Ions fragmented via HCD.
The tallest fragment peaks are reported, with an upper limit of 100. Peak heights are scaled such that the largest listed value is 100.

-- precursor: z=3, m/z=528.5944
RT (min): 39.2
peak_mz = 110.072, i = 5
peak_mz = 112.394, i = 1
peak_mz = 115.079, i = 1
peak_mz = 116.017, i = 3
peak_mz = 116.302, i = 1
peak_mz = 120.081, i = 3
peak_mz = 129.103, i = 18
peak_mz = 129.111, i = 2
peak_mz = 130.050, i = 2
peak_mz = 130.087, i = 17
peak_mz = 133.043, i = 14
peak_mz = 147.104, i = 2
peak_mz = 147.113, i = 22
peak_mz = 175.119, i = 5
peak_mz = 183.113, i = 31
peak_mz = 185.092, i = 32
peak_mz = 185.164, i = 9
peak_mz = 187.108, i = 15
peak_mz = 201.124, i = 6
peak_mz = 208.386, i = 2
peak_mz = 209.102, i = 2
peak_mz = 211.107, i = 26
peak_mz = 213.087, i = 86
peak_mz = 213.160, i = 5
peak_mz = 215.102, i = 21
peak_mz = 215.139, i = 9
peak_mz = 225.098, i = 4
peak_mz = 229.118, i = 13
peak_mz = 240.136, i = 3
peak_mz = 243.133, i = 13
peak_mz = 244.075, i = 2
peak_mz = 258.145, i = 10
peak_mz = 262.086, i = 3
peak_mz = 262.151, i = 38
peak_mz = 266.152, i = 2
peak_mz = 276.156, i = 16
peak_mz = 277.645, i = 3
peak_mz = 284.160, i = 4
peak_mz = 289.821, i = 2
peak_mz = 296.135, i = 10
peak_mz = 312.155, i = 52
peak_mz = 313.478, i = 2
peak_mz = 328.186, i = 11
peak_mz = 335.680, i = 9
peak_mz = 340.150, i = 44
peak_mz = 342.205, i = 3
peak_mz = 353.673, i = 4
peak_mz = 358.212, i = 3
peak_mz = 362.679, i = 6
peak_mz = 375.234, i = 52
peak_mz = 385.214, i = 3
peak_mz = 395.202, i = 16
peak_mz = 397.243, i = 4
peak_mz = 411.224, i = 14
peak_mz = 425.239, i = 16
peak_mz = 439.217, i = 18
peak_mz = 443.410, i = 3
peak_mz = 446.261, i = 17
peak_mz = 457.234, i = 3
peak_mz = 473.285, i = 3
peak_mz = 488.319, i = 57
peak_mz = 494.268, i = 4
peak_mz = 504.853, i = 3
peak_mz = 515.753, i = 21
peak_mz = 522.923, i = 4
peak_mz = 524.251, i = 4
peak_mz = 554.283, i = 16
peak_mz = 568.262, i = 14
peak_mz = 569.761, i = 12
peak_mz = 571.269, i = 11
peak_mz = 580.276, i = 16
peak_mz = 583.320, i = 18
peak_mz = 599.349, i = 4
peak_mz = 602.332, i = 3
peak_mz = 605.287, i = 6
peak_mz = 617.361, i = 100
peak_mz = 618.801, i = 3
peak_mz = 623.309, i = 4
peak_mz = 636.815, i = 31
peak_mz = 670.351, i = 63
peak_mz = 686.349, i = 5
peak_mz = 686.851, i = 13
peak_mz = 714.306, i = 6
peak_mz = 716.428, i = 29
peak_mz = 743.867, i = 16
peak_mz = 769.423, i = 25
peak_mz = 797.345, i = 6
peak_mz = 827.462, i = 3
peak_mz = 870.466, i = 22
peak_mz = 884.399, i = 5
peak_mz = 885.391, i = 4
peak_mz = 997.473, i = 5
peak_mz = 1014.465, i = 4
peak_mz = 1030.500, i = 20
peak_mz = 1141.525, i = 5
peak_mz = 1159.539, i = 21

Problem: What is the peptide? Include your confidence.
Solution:
#1 PDVLEC[+57.0215]TVSHAVEK (confident)

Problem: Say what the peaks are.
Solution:
| m/z | ion |
|---|---|
| 110.072 | imm(H) |
| 129.103 | y1-H2O |
| 130.087 | y1-NH3 |
| 133.043 | imm(C(cam)) |
| 147.113 | y1 |
| 183.113 | internal TV-H2O |
| 185.092 | a2 |
| 185.164 | internal VL-CO |
| 187.108 | internal VS |
| 201.124 | internal TV |
| 209.102 | internal HA |
| 211.107 | internal VE-H2O |
| 213.087 | b2 |
| 213.160 | internal VL |
| 215.102 | internal DV |
| 215.139 | internal LE-CO |
| 225.098 | internal SH |
| 229.118 | internal VE |
| 243.133 | internal LE |
| 244.075 | internal C[+57.0215]T-H2O |
| 258.145 | y2-H2O |
| 262.086 | internal C[+57.0215]T |
| 276.156 | y2 |
| 284.160 | a3 |
| 296.135 | internal SHA |
| 312.155 | b3 |
| 328.186 | internal DVL |
| 335.680 | y6(2+) |
| 342.205 | internal VLE |
| 385.214 | y7(2+) |
| 395.202 | internal VSHA |
| 397.243 | a4 |
| 425.239 | b4 |
| 446.261 | y4 |
| 515.753 | y9(2+) |
| 522.923 | prec-NH3(3+) |
| 554.283 | b5 |
| 569.761 | b10(2+) |
| 571.269 | y10-H2O(2+) |
| 580.276 | y10(2+) |
| 583.320 | y5 |
| 605.287 | b11(2+) |
| 636.815 | y11(2+) |
| 670.351 | y6 |
| 686.349 | y12(2+) |
| 714.306 | b6 |
| 743.867 | y13(2+) |
| 769.423 | y7 |
| 797.345 | b7-H2O |
| 870.466 | y8 |
| 1030.500 | y9 |
| 1141.525 | y10-H2O |
| 1159.539 | y10 |

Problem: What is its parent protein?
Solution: Glutamate--cysteine ligase regulatory subunit (GCLM, P48507), residues 67 to 80.

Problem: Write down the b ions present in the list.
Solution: b2, b3, b4, b5, b6, b10 and b11.

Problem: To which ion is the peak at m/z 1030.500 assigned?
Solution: The signal at m/z 1030.500 is annotated y9: the last 9 residues (CTVSHAVEK), charge 1+.

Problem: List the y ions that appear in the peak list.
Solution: y1, y2, y4, y5, y6, y7, y8, y9, y10, y11, y12 and y13.